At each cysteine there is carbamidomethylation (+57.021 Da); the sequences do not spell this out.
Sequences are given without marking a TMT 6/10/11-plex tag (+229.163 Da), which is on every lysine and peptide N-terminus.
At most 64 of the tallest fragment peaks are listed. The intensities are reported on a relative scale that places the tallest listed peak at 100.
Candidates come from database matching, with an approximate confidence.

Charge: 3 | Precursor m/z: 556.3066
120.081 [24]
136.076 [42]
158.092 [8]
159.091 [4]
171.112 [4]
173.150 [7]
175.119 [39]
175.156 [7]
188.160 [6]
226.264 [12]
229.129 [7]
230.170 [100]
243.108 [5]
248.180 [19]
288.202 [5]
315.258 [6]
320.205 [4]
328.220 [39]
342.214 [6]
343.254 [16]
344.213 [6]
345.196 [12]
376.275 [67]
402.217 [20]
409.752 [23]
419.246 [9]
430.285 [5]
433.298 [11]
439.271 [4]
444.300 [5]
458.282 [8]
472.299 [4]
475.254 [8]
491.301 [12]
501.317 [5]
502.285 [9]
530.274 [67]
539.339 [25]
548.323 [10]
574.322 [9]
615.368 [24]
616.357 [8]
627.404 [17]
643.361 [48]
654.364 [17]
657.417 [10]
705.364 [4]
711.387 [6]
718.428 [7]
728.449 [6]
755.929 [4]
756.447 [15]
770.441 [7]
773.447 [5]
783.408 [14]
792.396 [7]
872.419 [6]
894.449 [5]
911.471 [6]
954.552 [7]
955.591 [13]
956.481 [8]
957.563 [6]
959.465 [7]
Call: GDQLLQEDYK (prob. 0.99)
Mods: only the fixed ones
Calculated mass: 1665.8979 Da
Mass error: +0.0 ppm
Share of listed intensity explained: 49%
Bond coverage: 8 of 9
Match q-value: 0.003
Protein match: Flap endonuclease GEN homolog 1 (GEN1, Q17RS7)
Location: 740-749
Taxon: Homo sapiens
Order not shown by the fragments: G1-D2
Fragment assignments:
230.170	whole tag
376.275	y1
530.274	b3
643.361	b4
136.076	immonium Y
539.339	y2
615.368	a4
402.217	b2
654.364	y3
756.447	b5
783.408	y4
502.285	a3
911.471	y5
728.449	a5
894.449	y5-NH3

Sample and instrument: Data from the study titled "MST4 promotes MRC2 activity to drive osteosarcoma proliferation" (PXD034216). The sample was obtained from Homo sapiens. Recorded for this sample: strain: SaOS-2; material: osteosarcoma cells; tmt mix: MST4 overexpression and empty vector control, three replicates each. The protease here was trypsin. Note that the data were acquired on Orbitrap Fusion with HCD fragmentation.